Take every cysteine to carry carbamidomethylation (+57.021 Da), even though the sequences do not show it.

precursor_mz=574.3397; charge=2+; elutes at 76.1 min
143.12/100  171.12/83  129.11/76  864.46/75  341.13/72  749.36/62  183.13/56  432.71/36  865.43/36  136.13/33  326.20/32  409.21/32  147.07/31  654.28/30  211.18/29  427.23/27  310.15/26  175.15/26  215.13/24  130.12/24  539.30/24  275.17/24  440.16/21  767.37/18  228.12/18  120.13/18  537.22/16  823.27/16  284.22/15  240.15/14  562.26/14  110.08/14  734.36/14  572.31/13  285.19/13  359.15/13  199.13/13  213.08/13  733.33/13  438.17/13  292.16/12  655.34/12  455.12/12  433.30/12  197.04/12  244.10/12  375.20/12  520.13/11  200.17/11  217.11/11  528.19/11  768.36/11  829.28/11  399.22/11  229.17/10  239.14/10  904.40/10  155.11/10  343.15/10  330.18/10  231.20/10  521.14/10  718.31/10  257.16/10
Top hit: GILPIDTYKK (high)
Theoretical neutral mass: 1146.6649 Da; Precursor error: -0.0 ppm; Backbone bonds with an ion: 8 of 9; Taxon: Escherichia coli; Observed mass: 1146.665 Da
Identified fragments:
y1	147.07
y2	275.17
y3	438.17
y4	539.30
y5	654.28
y6	767.37
y7	864.46
y7++	432.71
b2	171.12
b3	284.22
y1-H2O	129.11
y2-H2O	257.16
a2	143.12
immonium Y	136.13
y5 13C	655.34
y6 13C	768.36
y7 13C	865.43

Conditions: The sample was taken from Escherichia coli. The study compares the proteome of an ancestral methanol-dependent Escherichia coli strain (BW25113 ΔfrmA ΔtpiA expressing mdh, hps and phi) grown on methanol plus pyruvate with that of an evolved synthetic methylotroph grown on methanol alone. Five biological replicate cultures per strain were harvested at mid-exponential phase and analysed by label-free proteomics. Recorded for this sample: material: cells. Proteolysis was carried out with trypsin. Acquired on Orbitrap Fusion Lumos. Low-resolution MS/MS; allow 0.5 m/z on fragment masses.